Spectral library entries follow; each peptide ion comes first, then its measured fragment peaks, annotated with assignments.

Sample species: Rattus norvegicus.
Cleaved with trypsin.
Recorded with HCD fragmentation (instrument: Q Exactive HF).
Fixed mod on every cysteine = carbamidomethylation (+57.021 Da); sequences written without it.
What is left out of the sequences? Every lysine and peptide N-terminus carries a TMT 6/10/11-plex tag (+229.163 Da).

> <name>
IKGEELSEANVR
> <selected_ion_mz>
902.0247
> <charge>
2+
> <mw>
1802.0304
Mass;height;ion
100.222;4147;
100.230;983;
100.278;4572;
100.286;1125;
100.333;2039;
100.340;1110;
107.967;5058;
138.055;2461;
158.963;999;
168.066;1265;
175.119;4848;y1
204.087;1262;
216.965;10000;
230.171;5280;whole tag
248.181;1808;
304.287;1245;
343.258;1186;b1
459.267;3731;y4
675.342;1285;y6
700.514;1918;b2
708.414;1101;b9++
730.896;970;y11++
765.436;2195;b10++
772.410;1353;
788.426;2368;y7
814.980;1068;b11++
815.456;1251;
823.956;1561;
885.483;1436;
893.014;1363;parent-H2O++
893.515;5762;parent-NH3++
917.465;1300;y8
1015.611;2418;b5
1103.534;2158;y10
1344.778;2001;b8
1460.811;1135;y11
1574.883;1418;
1628.885;1138;
1644.889;1713;
1645.916;4753;
Certainty: firm

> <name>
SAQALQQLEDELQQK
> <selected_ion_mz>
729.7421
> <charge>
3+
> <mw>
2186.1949
Mass;height;ion
101.071;2861;immonium Q
120.081;1534;
136.076;1868;
230.171;3433;whole tag
240.098;1372;
242.150;2064;LQ internal
245.078;1885;ED internal
248.181;1294;
257.125;2678;QQ internal
261.144;1172;
294.172;1317;
307.694;1163;
350.714;3391;
353.183;1324;
358.161;1356;LED internal
376.276;9058;y1
414.743;1764;
478.773;3010;
487.309;1711;y2-NH3
491.282;1271;
504.335;7891;y2
516.299;3320;b3
535.315;1931;
587.336;10000;b4
614.379;1398;
615.368;2791;y3-NH3
632.394;7666;y3
685.408;1748;
700.421;9810;b5
731.413;1360;
745.481;3208;y4
784.477;1116;
828.480;6128;b6
874.519;1453;y5
956.538;4536;b7
981.558;1522;
989.546;2598;y6
1069.619;1521;b8
1118.591;2854;y7
1198.668;1226;b9
Certainty: firm

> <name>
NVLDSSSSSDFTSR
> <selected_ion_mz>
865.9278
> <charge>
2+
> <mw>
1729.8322
Mass;height;ion
107.967;2411;
110.072;869;
120.081;1221;immonium F
138.055;1347;
175.119;4260;y1
204.087;1627;
230.171;7111;whole tag
245.126;966;y2-NH3
248.181;2058;
304.299;1404;
316.219;850;a1
344.213;5135;b1
376.276;2329;
415.285;2320;a2
443.283;5974;b2
510.267;10000;y4
542.197;875;
556.368;2896;b3
655.285;962;
663.424;1256;
671.393;9444;b4
742.329;1281;
758.427;1381;b5
843.913;1312;
845.439;1064;
851.420;1142;
856.920;3991;parent-H2O++
857.422;7485;parent-NH3++
970.532;920;
990.539;1087;
1060.458;6889;y10
1069.423;1537;
1175.482;2927;y11
1221.578;4807;b10
1288.560;3088;y12
1387.630;1496;y13
1501.676;1192;
1557.733;857;
1573.722;3977;
1574.716;4670;
Certainty: firm